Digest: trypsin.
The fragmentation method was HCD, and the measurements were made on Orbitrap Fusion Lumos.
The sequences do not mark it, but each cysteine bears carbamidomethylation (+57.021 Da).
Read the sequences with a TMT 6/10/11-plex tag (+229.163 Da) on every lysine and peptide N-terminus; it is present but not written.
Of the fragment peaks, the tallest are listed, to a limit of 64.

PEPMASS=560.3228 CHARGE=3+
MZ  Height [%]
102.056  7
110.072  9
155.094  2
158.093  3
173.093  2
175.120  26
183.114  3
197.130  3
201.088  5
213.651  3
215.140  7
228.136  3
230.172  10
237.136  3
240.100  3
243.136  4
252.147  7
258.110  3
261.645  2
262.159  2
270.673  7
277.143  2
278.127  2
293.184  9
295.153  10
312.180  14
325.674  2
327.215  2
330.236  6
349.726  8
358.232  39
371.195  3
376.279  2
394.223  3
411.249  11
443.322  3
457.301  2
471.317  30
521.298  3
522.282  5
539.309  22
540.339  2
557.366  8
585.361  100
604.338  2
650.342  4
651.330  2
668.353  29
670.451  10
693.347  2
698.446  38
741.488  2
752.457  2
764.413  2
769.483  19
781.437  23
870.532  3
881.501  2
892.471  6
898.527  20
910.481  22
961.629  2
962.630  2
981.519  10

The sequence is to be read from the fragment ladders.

Precursor m/z 560.3228, charge 3+, neutral mass 1677.947 Da.

y ladder, read from the C-terminal end, beginning with water plus a proton (19.018):
y1 175.120: +156.102 = R
y2 312.180: +137.060 = H
y3 411.249: +99.069 = V
y4 539.309: +128.060 = Q
y5 668.353: +129.044 = E
y6 781.437: +113.084 = L/I
y7 910.481: +129.044 = E
y8 981.519: +71.038 = A
Subtracting the last y ion from MH+: 697.43 = residues not identified by this step

b series, read from the N-terminus, beginning at a proton (1.007):
b1 358.232: +357.225 = Q with the terminal +229.16
b2 471.317: +113.085 = L/I
b3 585.361: +114.044 = N
b4 698.446: +113.085 = L/I
b5 769.483: +71.037 = A
b6 898.527: +129.044 = E

The spectrum is assigned to QLNLAELEQVHR, calculated mass 1677.937 Da. The ladders do not distinguish L from I.

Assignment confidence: near certain
Fragment assignments: 175.120: y1 | 312.180: y2 | 411.249: y3 | 539.309: y4 | 668.353: y5 | 781.437: y6 | 910.481: y7 | 981.519: y8 | 358.232: b1 | 471.317: b2 | 585.361: b3 | 698.446: b4 | 769.483: b5 | 898.527: b6 | 158.093: y1-NH3 | 295.153: y2-NH3 | 394.223: y3-NH3 | 521.298: y4-H2O | 522.282: y4-NH3 | 261.645: y4-NH3^2 | 650.342: y5-H2O | 651.330: y5-NH3 | 325.674: y5-H2O^2 | 764.413: y6-NH3 | 892.471: y7-H2O | 752.457: b5-NH3 | 881.501: b6-NH3 | 330.236: a1 | 443.322: a2 | 557.366: a3 | 670.451: a4 | 741.488: a5 | 870.532: a6 | 173.093: int AE-CO | 201.088: int AE | 215.140: int EL-CO | 228.136: int LN | 237.136: int VH | 240.100: int EQ-H2O | 243.136: int EL | 258.110: int EQ | 371.195: int LEQ | 102.056: immonium E | 110.072: immonium H | 230.172: cleaved tag